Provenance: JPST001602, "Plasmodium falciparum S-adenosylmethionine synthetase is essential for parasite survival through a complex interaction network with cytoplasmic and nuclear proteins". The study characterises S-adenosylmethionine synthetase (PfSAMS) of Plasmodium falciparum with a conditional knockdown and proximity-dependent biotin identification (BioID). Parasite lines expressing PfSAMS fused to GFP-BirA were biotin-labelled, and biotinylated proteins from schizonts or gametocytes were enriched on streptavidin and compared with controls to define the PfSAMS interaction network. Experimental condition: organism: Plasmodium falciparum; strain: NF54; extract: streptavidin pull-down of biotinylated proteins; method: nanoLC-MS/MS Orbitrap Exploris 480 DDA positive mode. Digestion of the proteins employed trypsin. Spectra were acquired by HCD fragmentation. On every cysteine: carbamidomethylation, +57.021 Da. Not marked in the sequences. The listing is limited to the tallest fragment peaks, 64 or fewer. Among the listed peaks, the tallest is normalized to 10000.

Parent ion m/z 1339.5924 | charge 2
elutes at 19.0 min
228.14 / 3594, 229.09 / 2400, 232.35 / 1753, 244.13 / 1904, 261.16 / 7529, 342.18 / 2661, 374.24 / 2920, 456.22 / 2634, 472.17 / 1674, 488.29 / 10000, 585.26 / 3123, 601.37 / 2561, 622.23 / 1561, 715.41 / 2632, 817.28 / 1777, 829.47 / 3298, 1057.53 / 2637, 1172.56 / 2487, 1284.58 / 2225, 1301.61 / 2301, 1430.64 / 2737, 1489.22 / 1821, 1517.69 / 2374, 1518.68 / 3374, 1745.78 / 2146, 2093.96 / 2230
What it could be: {"INNNEANYNNSEEDNNNNININK": "high"}
Share of listed intensity explained: 81%; Backbone bonds with an ion: 16 of 22; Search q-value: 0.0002; Observed mass: 2677.170 Da; Residues the ladder does not order: I1-N2, A6-Y8, N22-K23
Peak assignments:
228.14 / 3594 = b2, 229.09 / 2400 = int(NN), 232.35 / 1753 = ?, 244.13 / 1904 = y2-NH3, 261.16 / 7529 = y2, 342.18 / 2661 = b3, 374.24 / 2920 = y3, 456.22 / 2634 = b4, 472.17 / 1674 = ?, 488.29 / 10000 = y4, 585.26 / 3123 = b5, 601.37 / 2561 = y5, 622.23 / 1561 = ?, 715.41 / 2632 = y6, 817.28 / 1777 = ?, 829.47 / 3298 = y7, 1057.53 / 2637 = y9, 1172.56 / 2487 = y10, 1284.58 / 2225 = y11-NH3, 1301.61 / 2301 = y11, 1430.64 / 2737 = y12, 1489.22 / 1821 = ?, 1517.69 / 2374 = y13, 1518.68 / 3374 = ?, 1745.78 / 2146 = y15, 2093.96 / 2230 = ?